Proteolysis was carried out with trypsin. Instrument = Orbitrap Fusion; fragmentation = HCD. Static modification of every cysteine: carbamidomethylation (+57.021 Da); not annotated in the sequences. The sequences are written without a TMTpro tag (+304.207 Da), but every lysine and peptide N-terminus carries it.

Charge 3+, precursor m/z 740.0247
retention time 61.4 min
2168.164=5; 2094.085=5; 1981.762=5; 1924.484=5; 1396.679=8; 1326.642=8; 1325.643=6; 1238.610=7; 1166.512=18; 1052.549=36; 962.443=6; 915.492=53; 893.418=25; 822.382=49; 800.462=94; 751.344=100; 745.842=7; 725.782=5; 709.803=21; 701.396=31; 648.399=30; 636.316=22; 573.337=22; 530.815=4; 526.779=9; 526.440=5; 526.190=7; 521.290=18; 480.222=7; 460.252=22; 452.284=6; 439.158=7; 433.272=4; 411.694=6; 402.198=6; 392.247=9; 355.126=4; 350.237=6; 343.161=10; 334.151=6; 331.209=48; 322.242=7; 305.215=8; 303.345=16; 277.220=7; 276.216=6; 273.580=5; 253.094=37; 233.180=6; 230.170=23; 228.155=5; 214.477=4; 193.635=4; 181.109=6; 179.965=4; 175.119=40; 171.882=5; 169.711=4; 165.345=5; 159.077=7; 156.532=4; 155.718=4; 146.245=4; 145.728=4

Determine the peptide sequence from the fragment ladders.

Precursor m/z 740.0247 at 3+ works out to 2217.052 Da neutral mass.

y ions read from the C-terminal end; the starting point is water plus a proton (19.018):
y1 175.119: +156.101 = R
y? 331.209: +156.090 = a gap that could be R, or G + V
y? 460.252: +129.043 = E
y? 573.337: +113.085 = L/I
y? 701.396: +128.059 = Q
y? 800.462: +99.066 = V
y? 915.492: +115.030 = D
y? 1052.549: +137.057 = H
y? 1238.610: +186.061 = a gap that could be W, or A + D, or E + G
y? 1325.643: +87.033 = S
y? 1396.679: +71.036 = A
From the final y ion to the full peptide (MH+): 821.38 = unidentified residues

Stepping through the b ions from the N-terminus, beginning from a proton (1.007):
b1 392.247: +391.240 = S with the terminal +304.21
b2 521.290: +129.043 = E
b3 636.316: +115.026 = D
b4 751.344: +115.028 = D
b5 822.382: +71.038 = A
b6 893.418: +71.036 = A
b? 1166.512: +273.094 = a gap that could be S + W

These singly charged ions give only part of the sequence: SEDDAAS[186.061 Da]HDVQLE[156.090 Da]R. L stands for leucine or isoleucine, which have the same mass.

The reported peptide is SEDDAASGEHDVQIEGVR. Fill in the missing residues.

186.061: GE, 186.064 by calculation
156.090: GV, 156.090 by calculation
The peptide's calculated mass is 2217.047 Da.

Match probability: 0.99
Identified fragments: {"159.077": "internal-AS", "175.119": "y1", "253.094": "internal-HD", "305.215": "cleaved tag", "331.209": "y3", "343.161": "internal-DVQ", "392.247": "b1", "439.158": "internal-GEHD", "460.252": "y4", "480.222": "internal-HDVQ", "521.290": "b2", "526.779": "y9++", "573.337": "y5", "636.316": "b3", "701.396": "y6", "709.803": "b11++", "751.344": "b4", "800.462": "y7", "822.382": "b5", "893.418": "b6", "915.492": "y8", "962.443": "b7-H2O", "1052.549": "y9", "1166.512": "b9", "1238.610": "y11", "1325.643": "y12", "1326.642": "y12 13C", "1396.679": "y13"}